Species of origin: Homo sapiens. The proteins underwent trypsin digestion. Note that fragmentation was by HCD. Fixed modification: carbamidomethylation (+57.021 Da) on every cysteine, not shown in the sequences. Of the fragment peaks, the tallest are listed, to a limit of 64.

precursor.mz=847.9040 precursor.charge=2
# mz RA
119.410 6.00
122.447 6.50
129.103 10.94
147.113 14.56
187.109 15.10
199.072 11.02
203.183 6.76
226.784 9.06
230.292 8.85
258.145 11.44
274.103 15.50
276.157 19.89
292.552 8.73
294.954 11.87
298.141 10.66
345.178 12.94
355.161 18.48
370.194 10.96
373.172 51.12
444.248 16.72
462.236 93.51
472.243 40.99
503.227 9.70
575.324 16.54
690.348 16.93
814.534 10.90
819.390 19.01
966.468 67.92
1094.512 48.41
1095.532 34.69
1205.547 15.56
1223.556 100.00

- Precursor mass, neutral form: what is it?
  Neutral mass: 1693.793 Da; formula: (m/z − 1.00728) × 2.

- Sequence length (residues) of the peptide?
  Number of residues: 14.

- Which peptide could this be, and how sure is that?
  VSEGVEQFEDIWQ(+0.98)K
Certainty: confident, 99%
Runners-up: none in contention

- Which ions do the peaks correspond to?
  y1-H2O+ = 129.103; y1+ = 147.113; b2+ = 187.109; y2-H2O+ = 258.145; internal SEG = 274.103; y2+ = 276.157; b3-H2O+ = 298.141; a4+ = 345.178; b4-H2O+ = 355.161; b4+ = 373.172; a5+ = 444.248; y3+ = 462.236; b5+ = 472.243; y4+ = 575.324; y5+ = 690.348; y6+ = 819.390; y7+ = 966.468; y8+ = 1094.512; y9-H2O+ = 1205.547; y9+ = 1223.556